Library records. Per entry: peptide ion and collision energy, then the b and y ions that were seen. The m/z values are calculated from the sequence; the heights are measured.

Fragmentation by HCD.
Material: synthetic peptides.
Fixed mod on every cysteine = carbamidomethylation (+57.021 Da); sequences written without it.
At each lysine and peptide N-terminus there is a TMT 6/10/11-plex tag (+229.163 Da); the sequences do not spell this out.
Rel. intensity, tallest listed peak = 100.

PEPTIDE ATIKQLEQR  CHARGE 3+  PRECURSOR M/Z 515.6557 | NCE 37
"175.119","81" y1
"301.207","18" b1
"303.178","89" y2
"402.255","22" b2
"432.220","3" y3
"436.802","44" b4(2+)
"500.831","83" b5(2+)
"515.814","39" y6(2+)
"545.304","10" y4
"557.373","49" b6(2+)
"572.356","11" y7(2+)
"621.895","100" b7(2+)
"622.880","34" y8(2+)
"673.363","11" y5
"685.924","49" b8(2+)
"1030.621","5" y6

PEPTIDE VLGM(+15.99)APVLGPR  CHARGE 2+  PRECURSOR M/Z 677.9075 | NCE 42
"175.119","18" y1
"271.176","2" y5(2+)
"272.172","11" y2
"329.193","15" y3
"329.239","100" b1
"442.277","6" y4
"442.323","25" b2
"499.344","29" b3
"638.398","25" y6
"709.436","31" y7
"717.417","16" b5
"913.538","4" b7
"1026.576","3" y10

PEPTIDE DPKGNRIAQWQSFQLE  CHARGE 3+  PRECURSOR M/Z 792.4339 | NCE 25
"148.060","30" y1
"261.145","70" y2
"345.197","100" b1
"389.203","15" y3
"536.271","5" y4
"655.901","15" b8(2+)
"719.930","25" b9(2+)
"760.386","15" y12(2+)
"812.970","20" b10(2+)
"876.999","50" b11(2+)
"920.515","35" b12(2+)
"994.049","55" b13(2+)
"1016.052","70" y15(2+)
"1058.079","95" b14(2+)
"1114.621","15" b15(2+)

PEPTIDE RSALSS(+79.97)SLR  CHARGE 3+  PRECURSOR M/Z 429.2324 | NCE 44
"175.119","100" y1
"193.639","46" b1(2+)
"237.155","21" b2(2+)
"272.674","18" b3(2+)
"288.203","11" y2
"329.216","9" b4(2+)
"372.732","7" b5(2+)
"375.235","12" y3
"386.271","7" b1
"473.303","3" b2
"544.340","6" b3
"657.424","4" b4